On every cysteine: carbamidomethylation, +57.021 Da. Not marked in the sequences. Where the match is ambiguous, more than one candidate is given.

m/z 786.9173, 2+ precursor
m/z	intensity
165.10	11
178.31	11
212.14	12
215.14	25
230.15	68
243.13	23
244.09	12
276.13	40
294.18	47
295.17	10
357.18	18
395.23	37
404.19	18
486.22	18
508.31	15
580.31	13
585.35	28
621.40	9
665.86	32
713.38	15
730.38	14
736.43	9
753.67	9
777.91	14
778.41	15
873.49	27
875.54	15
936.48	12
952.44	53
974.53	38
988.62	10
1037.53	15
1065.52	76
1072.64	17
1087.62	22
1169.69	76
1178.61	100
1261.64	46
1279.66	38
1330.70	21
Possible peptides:
1. LENELTHDIITKF (99%)
Modifications: none
Mass error: +0.3 ppm
Bonds covered: 11 of 12
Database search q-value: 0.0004
Peptide ends: one end was not made by the enzyme
Stretches of unproven order: K12-F13
Peaks accounted for:
1178.61  b10
1065.52  b9
230.15  internal TK
952.44  b8
294.18  y2
1261.64  b11-H2O
974.53  y8
1279.66  b11
395.23  y3
665.86  y11++
873.49  y7
215.14  a2
243.13  b2
1087.62  y9
1330.70  y11
486.22  b4
357.18  b3
508.31  y4
778.41  precursor-NH3++
1037.53  a9
777.91  precursor-H2O++
730.38  y12++
244.09  internal EN
212.14  internal TK-H2O
621.40  y5
736.43  y6

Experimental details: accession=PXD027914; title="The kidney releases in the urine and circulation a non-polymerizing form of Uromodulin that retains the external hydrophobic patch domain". Origin (species): Homo sapiens. Experimental condition: method: Orbitrap Fusion Lumos, chymotrypsin digest, EThcD. Enzyme used for proteolysis: chymotrypsin. Fragmentation was carried out by HCD.